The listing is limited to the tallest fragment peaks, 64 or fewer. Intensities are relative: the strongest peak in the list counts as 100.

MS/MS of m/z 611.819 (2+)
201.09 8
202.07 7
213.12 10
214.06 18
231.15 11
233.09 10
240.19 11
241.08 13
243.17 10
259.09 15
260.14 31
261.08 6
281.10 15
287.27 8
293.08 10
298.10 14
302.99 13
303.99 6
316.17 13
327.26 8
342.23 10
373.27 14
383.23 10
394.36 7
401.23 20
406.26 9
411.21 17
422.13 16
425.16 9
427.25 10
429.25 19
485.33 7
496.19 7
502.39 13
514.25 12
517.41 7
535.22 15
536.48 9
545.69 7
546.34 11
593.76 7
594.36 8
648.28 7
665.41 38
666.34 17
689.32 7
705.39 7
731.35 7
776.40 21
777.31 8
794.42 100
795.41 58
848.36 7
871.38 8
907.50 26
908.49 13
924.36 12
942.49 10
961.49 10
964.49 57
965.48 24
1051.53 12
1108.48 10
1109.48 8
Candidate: GGGSGIEYEILK - 0.99
Elemental formula: C54H87N13O19
Calculated mass: 1221.6241 Da
Matched intensity: 64%
Bond coverage: 9 of 11
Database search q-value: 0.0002
Peptide ends: one end was not made by the enzyme
Fragment annotation:
231.15: a4
241.08: b4-H2O
243.17: y2-NH3
259.09: b4
260.14: y2
298.10: b5-H2O
316.17: b5
373.27: y3
401.23: a6
411.21: b6-H2O
429.25: b6
485.33: y4-NH3
502.39: y4
517.41: y9-H2O²⁺
648.28: y5-NH3
665.41: y5
666.34: y5 iso1
776.40: y6-H2O
777.31: y6-H2O iso1
794.42: y6
795.41: y6 iso1
907.50: y7
908.49: y7 iso1
964.49: y8
965.48: y8 iso1
1051.53: y9
1108.48: y10
1109.48: y10 iso1

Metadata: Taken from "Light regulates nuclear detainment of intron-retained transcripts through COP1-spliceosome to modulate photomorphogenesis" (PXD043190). Sampled organism(s): Arabidopsis thaliana. Sample conditions: genotype: DCS6 overexpression (YFP tag); treatment: immunoprecipitation bait DCS6 (YFP tag). Digestion protease: trypsin. For these measurements the instrument was Orbitrap Fusion and fragmentation was done by HCD. Low-resolution MS/MS; allow 0.5 m/z on fragment masses.